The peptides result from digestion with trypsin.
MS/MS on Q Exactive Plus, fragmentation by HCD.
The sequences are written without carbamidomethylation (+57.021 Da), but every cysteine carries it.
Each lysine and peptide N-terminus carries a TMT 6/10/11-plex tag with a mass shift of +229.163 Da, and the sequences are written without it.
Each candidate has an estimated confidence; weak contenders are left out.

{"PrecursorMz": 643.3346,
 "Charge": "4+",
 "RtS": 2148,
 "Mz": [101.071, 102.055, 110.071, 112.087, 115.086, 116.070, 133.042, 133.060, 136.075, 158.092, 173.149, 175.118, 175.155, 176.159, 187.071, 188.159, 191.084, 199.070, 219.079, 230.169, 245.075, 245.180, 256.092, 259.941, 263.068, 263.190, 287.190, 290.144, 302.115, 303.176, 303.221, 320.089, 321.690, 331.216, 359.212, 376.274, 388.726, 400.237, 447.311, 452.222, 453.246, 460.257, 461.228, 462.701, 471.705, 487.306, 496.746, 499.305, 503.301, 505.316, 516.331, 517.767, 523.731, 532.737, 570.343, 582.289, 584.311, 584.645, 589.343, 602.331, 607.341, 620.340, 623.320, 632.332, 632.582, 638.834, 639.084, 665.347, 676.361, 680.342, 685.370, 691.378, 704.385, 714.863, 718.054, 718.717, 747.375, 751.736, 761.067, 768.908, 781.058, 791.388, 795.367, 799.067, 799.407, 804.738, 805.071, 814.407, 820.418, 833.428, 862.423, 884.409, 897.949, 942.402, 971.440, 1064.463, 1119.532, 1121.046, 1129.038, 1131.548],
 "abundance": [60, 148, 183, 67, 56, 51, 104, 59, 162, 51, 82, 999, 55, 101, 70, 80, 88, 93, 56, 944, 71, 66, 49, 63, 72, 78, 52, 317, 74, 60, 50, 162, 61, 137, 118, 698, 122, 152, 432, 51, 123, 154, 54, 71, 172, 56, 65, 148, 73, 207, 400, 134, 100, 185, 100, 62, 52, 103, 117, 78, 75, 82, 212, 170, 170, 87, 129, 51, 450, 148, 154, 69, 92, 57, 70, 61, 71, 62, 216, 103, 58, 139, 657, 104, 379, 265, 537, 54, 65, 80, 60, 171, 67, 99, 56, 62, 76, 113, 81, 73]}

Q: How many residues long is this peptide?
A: Length: 16 residues.

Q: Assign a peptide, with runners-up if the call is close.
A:
#1 TSTTAEKTEEEEKEDR, firm

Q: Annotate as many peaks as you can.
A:
* 102.055 = Imm-E
* 112.087 = Imm-R-NH3
* 158.092 = y1-NH3
* 175.118 = y1
* 230.169 = intact tag
* 290.144 = y2
* 303.221 = a1
* 331.216 = b1
* 388.726 = y4++
* 400.237 = b2-H2O
* 453.246 = y5++
* 517.767 = y6++
* 582.289 = y7++
* 584.311 = y10+++
* 584.645 = y10+++ iso1
* 589.343 = b7++
* 602.331 = b4-H2O
* 620.340 = b4
* 638.834 = precursor-H2O++++
* 639.084 = precursor-NH3++++
* 691.378 = b5
* 704.385 = b9++
* 718.054 = b13+++
* 747.375 = y15+++
* 761.067 = b14+++
* 768.908 = b10++
* 799.407 = b15+++
* 820.418 = b6
* 833.428 = b11++
* 897.949 = b12++